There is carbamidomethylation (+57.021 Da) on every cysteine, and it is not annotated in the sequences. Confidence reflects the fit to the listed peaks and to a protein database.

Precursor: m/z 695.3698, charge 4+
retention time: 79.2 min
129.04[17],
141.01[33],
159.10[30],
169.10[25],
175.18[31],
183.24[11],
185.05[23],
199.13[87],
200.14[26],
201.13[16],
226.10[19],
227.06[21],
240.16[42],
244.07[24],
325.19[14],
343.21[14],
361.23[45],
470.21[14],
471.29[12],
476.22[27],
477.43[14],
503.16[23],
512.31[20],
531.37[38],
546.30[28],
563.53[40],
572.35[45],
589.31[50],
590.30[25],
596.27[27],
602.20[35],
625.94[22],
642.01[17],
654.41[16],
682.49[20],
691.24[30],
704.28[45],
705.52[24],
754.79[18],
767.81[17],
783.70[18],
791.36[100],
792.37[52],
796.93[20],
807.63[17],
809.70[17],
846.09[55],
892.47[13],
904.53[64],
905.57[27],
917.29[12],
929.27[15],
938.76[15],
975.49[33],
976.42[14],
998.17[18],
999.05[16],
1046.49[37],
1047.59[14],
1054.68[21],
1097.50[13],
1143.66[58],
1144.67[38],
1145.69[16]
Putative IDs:
* LIDKVFTHWGISHTPAALSDLDSVR	99%
Mods: none | Matched intensity: 51% | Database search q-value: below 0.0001 | Protein: Cystathionine gamma-synthase (metB, I7GDT7) | Protein positions: 113-137 | Neutral mass: 2777.450 Da
Labelled peaks:
159.10 imm W
175.18 y1
199.13 a2
227.06 b2
343.21 y3-H2O
361.23 y3
470.21 b4
476.22 y4
589.31 y5
590.30 y5 M+1
602.20 b16^3+
625.94 b17^3+
682.49 y13-H2O^2+ or y19-H2O^3+
704.28 y6
767.81 b13^2+
791.36 y7
792.37 y7 M+1
904.53 y8
905.57 y8 M+1
975.49 y9
976.42 y9 M+1
1046.49 y10
1047.59 y10 M+1
1143.66 y11
1144.67 y11 M+1

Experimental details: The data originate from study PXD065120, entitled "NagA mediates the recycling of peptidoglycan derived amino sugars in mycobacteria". Species: Mycolicibacterium smegmatis. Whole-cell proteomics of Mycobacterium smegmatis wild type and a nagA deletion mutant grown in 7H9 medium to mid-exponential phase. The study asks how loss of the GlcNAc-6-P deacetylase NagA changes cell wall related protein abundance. Sample details: material: whole cells; medium: Middlebrook 7H9; time: mid-exponential phase (OD600 0.8); genotype: nagA deletion mutant. Enzyme: trypsin. Run on Orbitrap Fusion. Fragments were measured at unit resolution, so match them within 0.5 m/z.